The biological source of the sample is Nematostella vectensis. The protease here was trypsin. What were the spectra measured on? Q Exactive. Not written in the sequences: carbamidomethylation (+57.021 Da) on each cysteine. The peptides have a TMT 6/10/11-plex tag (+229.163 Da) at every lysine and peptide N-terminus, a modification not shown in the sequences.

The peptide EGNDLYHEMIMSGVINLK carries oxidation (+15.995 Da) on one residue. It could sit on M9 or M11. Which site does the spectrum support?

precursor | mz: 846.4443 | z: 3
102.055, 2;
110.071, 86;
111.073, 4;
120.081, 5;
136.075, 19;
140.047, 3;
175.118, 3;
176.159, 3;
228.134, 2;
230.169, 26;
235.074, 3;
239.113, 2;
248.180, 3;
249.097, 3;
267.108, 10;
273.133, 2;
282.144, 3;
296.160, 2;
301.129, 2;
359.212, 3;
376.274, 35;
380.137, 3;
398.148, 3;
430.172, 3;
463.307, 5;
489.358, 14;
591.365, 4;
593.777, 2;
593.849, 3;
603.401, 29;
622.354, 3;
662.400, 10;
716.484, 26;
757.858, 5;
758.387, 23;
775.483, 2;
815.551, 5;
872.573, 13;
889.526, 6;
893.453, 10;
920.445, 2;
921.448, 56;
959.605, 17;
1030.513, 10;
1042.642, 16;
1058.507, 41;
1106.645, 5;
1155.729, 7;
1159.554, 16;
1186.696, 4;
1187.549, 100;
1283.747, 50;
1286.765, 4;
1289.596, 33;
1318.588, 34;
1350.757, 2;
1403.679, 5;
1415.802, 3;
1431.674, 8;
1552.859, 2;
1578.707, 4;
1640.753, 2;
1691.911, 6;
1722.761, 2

So it is M11: EGNDLYHEMIM[Oxidation]SGVINLK. The modification must be on M11, not on M9, to fit y_8 at 1106.645, b_9 at 1318.588 and b_10 at 1431.674.

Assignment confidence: 99%
Interpreted peaks: 102.055 = immonium E | 110.071 = immonium H | 111.073 = immonium H iso1 | 136.075 = immonium Y | 228.134 = int(IN) | 230.169 = whole tag | 235.074 = int(M[Oxidation]S) | 239.113 = int(HE-CO) | 249.097 = int(HE-H2O) | 267.108 = int(HE) | 273.133 = int(YH-CO) | 301.129 = int(YH) | 359.212 = b_1 | 376.274 = y_1 | 380.137 = int(HEM-H2O) | 398.148 = int(HEM) | 430.172 = int(YHE) | 489.358 = y_2 | 603.401 = y_3 | 716.484 = y_4 | 758.387 = b_5 | 815.551 = y_5 | 872.573 = y_6 | 893.453 = a_6 | 921.448 = b_6 | 959.605 = y_7 | 1030.513 = a_7 | 1042.642 = y_8-CH4SO | 1058.507 = b_7 | 1106.645 = y_8 | 1155.729 = y_9-CH4SO | 1159.554 = a_8 | 1187.549 = b_8 | 1286.765 = y_10-CH4SO | 1318.588 = b_9 | 1350.757 = y_10 | 1403.679 = a_10 | 1415.802 = y_11-CH4SO | 1431.674 = b_10 | 1552.859 = y_12-CH4SO | 1578.707 = b_11 | 1722.761 = b_13